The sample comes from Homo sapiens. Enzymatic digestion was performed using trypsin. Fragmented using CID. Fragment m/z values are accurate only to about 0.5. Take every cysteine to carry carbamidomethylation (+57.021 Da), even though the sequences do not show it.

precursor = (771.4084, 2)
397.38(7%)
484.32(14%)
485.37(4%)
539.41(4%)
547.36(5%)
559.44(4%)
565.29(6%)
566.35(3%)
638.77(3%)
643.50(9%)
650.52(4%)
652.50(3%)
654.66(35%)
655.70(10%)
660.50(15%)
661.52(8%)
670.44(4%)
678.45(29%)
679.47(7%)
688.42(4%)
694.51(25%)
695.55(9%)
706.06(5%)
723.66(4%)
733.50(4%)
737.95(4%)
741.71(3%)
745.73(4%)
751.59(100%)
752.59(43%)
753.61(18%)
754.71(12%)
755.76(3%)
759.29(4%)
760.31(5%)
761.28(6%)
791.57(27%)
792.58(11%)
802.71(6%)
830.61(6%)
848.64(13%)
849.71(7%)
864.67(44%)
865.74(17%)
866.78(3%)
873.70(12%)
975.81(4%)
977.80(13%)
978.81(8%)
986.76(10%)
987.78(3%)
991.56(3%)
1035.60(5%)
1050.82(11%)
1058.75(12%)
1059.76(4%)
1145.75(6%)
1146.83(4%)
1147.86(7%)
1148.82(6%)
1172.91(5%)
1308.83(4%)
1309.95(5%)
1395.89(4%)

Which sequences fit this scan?
1) SFCK[Acetyl]ILGPLSYSK, probability 90%

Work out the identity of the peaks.
y3 397.38
y4 484.32
y4 isotope 485.37
b4-H2O 547.36
a5 650.52
y11++ 654.66
b5-H2O 660.50
b5 678.45
b5 isotope 679.47
y6 694.51
y6 isotope 695.55
y7-H2O 733.50
y7 751.59
y7 isotope 752.59
b6 791.57
b6 isotope 792.58
b7-H2O 830.61
b7 848.64
b7 isotope 849.71
y8 864.67
y8 isotope 865.74
y9 977.80
y9 isotope 978.81
b9 1058.75
b9 isotope 1059.76
b10 1145.75
b10 isotope 1146.83
y10 1147.86
y10 isotope 1148.82
b11 1308.83
b12 1395.89

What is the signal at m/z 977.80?
The ion at m/z 977.80 is y9, corresponding to the last 9 residues (ILGPLSYSK), charge 1+.